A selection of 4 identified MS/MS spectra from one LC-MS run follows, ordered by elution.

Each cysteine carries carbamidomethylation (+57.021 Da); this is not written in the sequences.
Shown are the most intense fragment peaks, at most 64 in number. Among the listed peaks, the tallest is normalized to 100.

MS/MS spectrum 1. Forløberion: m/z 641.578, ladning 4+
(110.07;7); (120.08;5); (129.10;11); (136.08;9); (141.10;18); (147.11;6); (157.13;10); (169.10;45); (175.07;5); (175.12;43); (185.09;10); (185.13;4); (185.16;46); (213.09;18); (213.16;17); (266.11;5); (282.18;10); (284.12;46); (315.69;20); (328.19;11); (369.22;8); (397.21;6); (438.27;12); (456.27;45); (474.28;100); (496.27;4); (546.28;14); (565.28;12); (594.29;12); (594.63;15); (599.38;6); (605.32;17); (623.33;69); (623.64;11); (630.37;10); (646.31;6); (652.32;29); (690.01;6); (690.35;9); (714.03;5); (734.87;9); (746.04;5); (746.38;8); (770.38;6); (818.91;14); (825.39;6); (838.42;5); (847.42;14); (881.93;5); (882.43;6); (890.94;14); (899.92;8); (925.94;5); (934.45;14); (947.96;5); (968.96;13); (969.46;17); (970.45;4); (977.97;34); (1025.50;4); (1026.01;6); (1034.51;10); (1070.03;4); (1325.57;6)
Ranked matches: {"IVDPAISSSGPAGSYRPYDEGLRR": "confident, 99%"}
Elemental formula: C111H175N33O37
Organism: Homo sapiens
Ions assigned:
(110.07;7) [unknown]; (120.08;5) [unknown]; (129.10;11) [unknown]; (136.08;9) [imm(Y)]; (141.10;18) [internal PA-CO]; (147.11;6) [unknown]; (157.13;10) [internal AI-CO]; (169.10;45) [internal PA]; (175.07;5) [internal SS]; (175.12;43) [y1+]; (185.09;10) [internal DP-CO]; (185.13;4) [internal AI]; (185.16;46) [a2+]; (213.09;18) [internal DP]; (213.16;17) [b2+]; (266.11;5) [unknown]; (282.18;10) [internal PAI]; (284.12;46) [internal DPA]; (315.69;20) [y5++]; (328.19;11) [b3+]; (369.22;8) [internal PAIS]; (397.21;6) [internal DPAI]; (438.27;12) [unknown]; (456.27;45) [unknown]; (474.28;100) [unknown]; (496.27;4) [b5+]; (546.28;14) [y14+++]; (565.28;12) [y15+++]; (594.29;12) [y16+++]; (594.63;15) [y16+++ iso1]; (599.38;6) [unknown]; (605.32;17) [unknown]; (623.33;69) [unknown]; (623.64;11) [unknown]; (630.37;10) [y5+]; (646.31;6) [unknown]; (652.32;29) [y18+++]; (690.01;6) [y19+++]; (690.35;9) [y19+++ iso1]; (714.03;5) [unknown]; (734.87;9) [y12++]; (746.04;5) [y21+++]; (746.38;8) [y21+++ iso1]; (770.38;6) [y13++]; (818.91;14) [y14++]; (825.39;6) [unknown]; (838.42;5) [y15-H2O++]; (847.42;14) [y15++]; (881.93;5) [y16-H2O++]; (882.43;6) [y16-NH3++]; (890.94;14) [y16++]; (899.92;8) [unknown]; (925.94;5) [y17-NH3++]; (934.45;14) [y17++]; (947.96;5) [unknown]; (968.96;13) [y18-H2O++]; (969.46;17) [y18-NH3++]; (970.45;4) [unknown]; (977.97;34) [y18++]; (1025.50;4) [unknown]; (1026.01;6) [y19-NH3++]; (1034.51;10) [y19++]; (1070.03;4) [y20++]; (1325.57;6) [unknown]

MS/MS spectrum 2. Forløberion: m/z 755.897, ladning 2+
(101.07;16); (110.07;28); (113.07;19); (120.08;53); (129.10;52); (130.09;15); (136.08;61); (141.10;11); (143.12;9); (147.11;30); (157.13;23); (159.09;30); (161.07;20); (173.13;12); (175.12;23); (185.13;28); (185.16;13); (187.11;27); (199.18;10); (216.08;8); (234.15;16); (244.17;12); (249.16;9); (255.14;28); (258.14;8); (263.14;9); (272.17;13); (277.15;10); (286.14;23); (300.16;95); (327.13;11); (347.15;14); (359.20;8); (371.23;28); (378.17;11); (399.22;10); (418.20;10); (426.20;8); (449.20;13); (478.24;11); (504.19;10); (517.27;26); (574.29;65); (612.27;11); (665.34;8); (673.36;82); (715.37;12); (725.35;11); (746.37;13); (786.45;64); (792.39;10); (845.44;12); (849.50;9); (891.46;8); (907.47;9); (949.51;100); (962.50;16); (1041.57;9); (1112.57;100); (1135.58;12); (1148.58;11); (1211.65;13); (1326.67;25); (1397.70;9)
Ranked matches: {"IADVYYIVGGTSPR": "confident, 99%"}
Elemental formula: C69H107N17O21
Organism: Homo sapiens
Ions assigned:
(101.07;16) [unknown]; (110.07;28) [unknown]; (113.07;19) [unknown]; (120.08;53) [unknown]; (129.10;52) [unknown]; (130.09;15) [unknown]; (136.08;61) [imm(Y)]; (141.10;11) [unknown]; (143.12;9) [unknown]; (147.11;30) [unknown]; (157.13;23) [a2+]; (159.09;30) [unknown]; (161.07;20) [unknown]; (173.13;12) [unknown]; (175.12;23) [y1+]; (185.13;28) [b2+]; (185.16;13) [unknown]; (187.11;27) [unknown]; (199.18;10) [unknown]; (216.08;8) [unknown]; (234.15;16) [unknown]; (244.17;12) [unknown]; (249.16;9) [internal YI-CO]; (255.14;28) [y2-NH3+]; (258.14;8) [unknown]; (263.14;9) [internal VY]; (272.17;13) [y2+]; (277.15;10) [internal YI]; (286.14;23) [internal ADV]; (300.16;95) [b3+]; (327.13;11) [internal YY]; (347.15;14) [unknown]; (359.20;8) [y3+]; (371.23;28) [a4+]; (378.17;11) [internal DVY]; (399.22;10) [b4+]; (418.20;10) [unknown]; (426.20;8) [internal VYY]; (449.20;13) [internal ADVY]; (478.24;11) [unknown]; (504.19;10) [unknown]; (517.27;26) [y5+]; (574.29;65) [y6+]; (612.27;11) [unknown]; (665.34;8) [unknown]; (673.36;82) [y7+]; (715.37;12) [unknown]; (725.35;11) [b6+]; (746.37;13) [unknown]; (786.45;64) [y8+]; (792.39;10) [unknown]; (845.44;12) [unknown]; (849.50;9) [unknown]; (891.46;8) [unknown]; (907.47;9) [unknown]; (949.51;100) [y9+]; (962.50;16) [unknown]; (1041.57;9) [unknown]; (1112.57;100) [y10+]; (1135.58;12) [unknown]; (1148.58;11) [unknown]; (1211.65;13) [y11+]; (1326.67;25) [y12+]; (1397.70;9) [y13+]

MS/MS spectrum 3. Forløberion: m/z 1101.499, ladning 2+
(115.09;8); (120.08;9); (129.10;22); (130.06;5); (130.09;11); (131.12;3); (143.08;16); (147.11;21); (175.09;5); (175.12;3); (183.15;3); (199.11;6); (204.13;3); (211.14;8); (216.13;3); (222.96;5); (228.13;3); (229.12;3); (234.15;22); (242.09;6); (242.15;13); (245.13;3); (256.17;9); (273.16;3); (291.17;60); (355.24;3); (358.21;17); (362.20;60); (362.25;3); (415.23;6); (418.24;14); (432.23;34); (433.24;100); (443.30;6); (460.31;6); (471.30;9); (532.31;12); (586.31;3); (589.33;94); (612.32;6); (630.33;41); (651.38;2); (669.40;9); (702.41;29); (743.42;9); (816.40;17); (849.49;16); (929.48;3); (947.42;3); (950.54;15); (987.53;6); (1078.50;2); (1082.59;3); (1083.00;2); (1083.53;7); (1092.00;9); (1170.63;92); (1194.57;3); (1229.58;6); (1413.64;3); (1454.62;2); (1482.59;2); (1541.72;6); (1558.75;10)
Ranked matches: {"[+43.0058]-LDCTTAGWGSCTFIGVAAGSK": "confident, 99%"}
Elemental formula: C93H144N26O32S2
Organism: Homo sapiens
Ions assigned:
(115.09;8) [internal AA-CO]; (120.08;9) [imm(F)]; (129.10;22) [a1+]; (130.06;5) [unknown]; (130.09;11) [y1-NH3+]; (131.12;3) [unknown]; (143.08;16) [internal AA]; (147.11;21) [y1+]; (175.09;5) [unknown]; (175.12;3) [unknown]; (183.15;3) [unknown]; (199.11;6) [unknown]; (204.13;3) [unknown]; (211.14;8) [unknown]; (216.13;3) [y2-H2O+]; (222.96;5) [unknown]; (228.13;3) [internal GVA]; (229.12;3) [unknown]; (234.15;22) [y2+]; (242.09;6) [unknown]; (242.15;13) [internal VAA]; (245.13;3) [unknown]; (256.17;9) [unknown]; (273.16;3) [y3-H2O+]; (291.17;60) [y3+]; (355.24;3) [unknown]; (358.21;17) [unknown]; (362.20;60) [y4+]; (362.25;3) [unknown]; (415.23;6) [y5-H2O+]; (418.24;14) [unknown]; (432.23;34) [unknown]; (433.24;100) [y5+]; (443.30;6) [unknown]; (460.31;6) [unknown]; (471.30;9) [unknown]; (532.31;12) [y6+]; (586.31;3) [unknown]; (589.33;94) [y7+]; (612.32;6) [unknown]; (630.33;41) [unknown]; (651.38;2) [unknown]; (669.40;9) [unknown]; (702.41;29) [y8+]; (743.42;9) [unknown]; (816.40;17) [unknown]; (849.49;16) [unknown]; (929.48;3) [unknown]; (947.42;3) [unknown]; (950.54;15) [y10+]; (987.53;6) [unknown]; (1078.50;2) [unknown]; (1082.59;3) [unknown]; (1083.00;2) [unknown]; (1083.53;7) [unknown]; (1092.00;9) [unknown]; (1170.63;92) [unknown]; (1194.57;3) [unknown]; (1229.58;6) [unknown]; (1413.64;3) [unknown]; (1454.62;2) [unknown]; (1482.59;2) [unknown]; (1541.72;6) [unknown]; (1558.75;10) [unknown]

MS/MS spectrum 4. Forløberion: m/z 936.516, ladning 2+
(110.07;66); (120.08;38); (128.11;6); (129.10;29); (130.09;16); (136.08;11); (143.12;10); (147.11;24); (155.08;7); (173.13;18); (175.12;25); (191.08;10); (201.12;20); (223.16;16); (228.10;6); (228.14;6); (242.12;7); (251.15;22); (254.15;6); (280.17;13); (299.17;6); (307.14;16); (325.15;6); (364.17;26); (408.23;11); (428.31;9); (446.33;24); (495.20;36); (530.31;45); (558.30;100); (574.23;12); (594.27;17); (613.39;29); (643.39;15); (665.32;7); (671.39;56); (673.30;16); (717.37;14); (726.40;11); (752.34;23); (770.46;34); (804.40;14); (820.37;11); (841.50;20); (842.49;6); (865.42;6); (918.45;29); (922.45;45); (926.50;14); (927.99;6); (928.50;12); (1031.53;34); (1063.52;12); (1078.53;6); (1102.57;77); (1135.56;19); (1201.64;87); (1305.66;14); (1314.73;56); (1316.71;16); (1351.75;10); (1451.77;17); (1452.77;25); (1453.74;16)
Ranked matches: {"[-17.0265]-QPVLHLVALNSPLSGGMR": "confident, 99%"}
Elemental formula: C83H138N24O23S
Organism: Homo sapiens
Ions assigned:
(110.07;66) [imm(H)]; (120.08;38) [unknown]; (128.11;6) [unknown]; (129.10;29) [unknown]; (130.09;16) [unknown]; (136.08;11) [unknown]; (143.12;10) [unknown]; (147.11;24) [unknown]; (155.08;7) [unknown]; (173.13;18) [internal LS-CO]; (175.12;25) [y1+]; (191.08;10) [b2-H2O+]; (201.12;20) [internal LS]; (223.16;16) [internal LH-CO]; (228.10;6) [unknown]; (228.14;6) [internal LN]; (242.12;7) [unknown]; (251.15;22) [internal LH]; (254.15;6) [unknown]; (280.17;13) [a3+]; (299.17;6) [internal ALN]; (307.14;16) [unknown]; (325.15;6) [unknown]; (364.17;26) [unknown]; (408.23;11) [unknown]; (428.31;9) [unknown]; (446.33;24) [unknown]; (495.20;36) [unknown]; (530.31;45) [a5+]; (558.30;100) [b5+]; (574.23;12) [unknown]; (594.27;17) [unknown]; (613.39;29) [unknown]; (643.39;15) [a6+]; (665.32;7) [unknown]; (671.39;56) [b6+]; (673.30;16) [unknown]; (717.37;14) [y7+]; (726.40;11) [y14++]; (752.34;23) [unknown]; (770.46;34) [b7+]; (804.40;14) [y8+]; (820.37;11) [unknown]; (841.50;20) [b8+]; (842.49;6) [unknown]; (865.42;6) [unknown]; (918.45;29) [y9+]; (922.45;45) [unknown]; (926.50;14) [unknown]; (927.99;6) [prec-NH3++]; (928.50;12) [prec-NH3++ iso1]; (1031.53;34) [y10+]; (1063.52;12) [unknown]; (1078.53;6) [unknown]; (1102.57;77) [y11+]; (1135.56;19) [unknown]; (1201.64;87) [y12+]; (1305.66;14) [unknown]; (1314.73;56) [y13+]; (1316.71;16) [unknown]; (1351.75;10) [unknown]; (1451.77;17) [y14+]; (1452.77;25) [y14+ iso1]; (1453.74;16) [unknown]

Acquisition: The sample was obtained from Homo sapiens. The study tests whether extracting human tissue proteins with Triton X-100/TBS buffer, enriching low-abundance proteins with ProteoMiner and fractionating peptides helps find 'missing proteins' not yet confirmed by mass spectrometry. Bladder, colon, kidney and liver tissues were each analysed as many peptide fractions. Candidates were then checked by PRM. Sample conditions: material: liver tissue; method: LC-MS/MS, Q Exactive HF. The method of fragmentation was HCD.